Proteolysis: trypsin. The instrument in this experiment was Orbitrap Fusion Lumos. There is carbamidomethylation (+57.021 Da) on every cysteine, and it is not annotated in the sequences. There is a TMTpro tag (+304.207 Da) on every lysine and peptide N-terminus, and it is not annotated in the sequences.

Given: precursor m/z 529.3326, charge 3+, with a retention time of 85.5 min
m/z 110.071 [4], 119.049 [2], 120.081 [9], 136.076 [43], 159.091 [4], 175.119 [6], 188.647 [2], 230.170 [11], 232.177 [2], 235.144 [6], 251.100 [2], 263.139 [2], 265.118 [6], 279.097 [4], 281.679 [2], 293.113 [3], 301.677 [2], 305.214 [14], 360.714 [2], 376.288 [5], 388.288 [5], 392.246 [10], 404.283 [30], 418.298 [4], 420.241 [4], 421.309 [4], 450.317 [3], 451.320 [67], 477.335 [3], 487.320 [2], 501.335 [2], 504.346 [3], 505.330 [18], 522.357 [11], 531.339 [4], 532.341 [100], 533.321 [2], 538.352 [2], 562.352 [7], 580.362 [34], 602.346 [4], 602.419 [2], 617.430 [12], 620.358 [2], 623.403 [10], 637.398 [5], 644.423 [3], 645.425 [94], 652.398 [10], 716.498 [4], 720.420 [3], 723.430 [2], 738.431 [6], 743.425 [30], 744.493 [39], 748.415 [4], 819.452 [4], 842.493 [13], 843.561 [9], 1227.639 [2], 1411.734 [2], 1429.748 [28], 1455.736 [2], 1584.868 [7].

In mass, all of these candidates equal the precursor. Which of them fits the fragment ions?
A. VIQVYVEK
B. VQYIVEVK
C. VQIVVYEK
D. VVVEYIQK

The answer is VQIVVYEK, option C. Count of matched b and y ions: 6 for A, 3 for B, 9 for C and 3 for D.

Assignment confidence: very high, 99%
Assigned peaks: 532.341 = b2; 645.425 = b3; 451.320 = y1; 136.076 = imm Y; 744.493 = b4; 580.362 = y2; 743.425 = y3; 404.283 = b1; 305.214 = whole tag; 842.493 = y4; 617.430 = a3; 843.561 = b5; 562.352 = y2-18; 265.118 = int. YE-28; 235.144 = int. VY-28; 376.288 = a1; 716.498 = a4; 504.346 = a2; 293.113 = int. YE; 263.139 = int. VY; 281.679 = y2-18^2+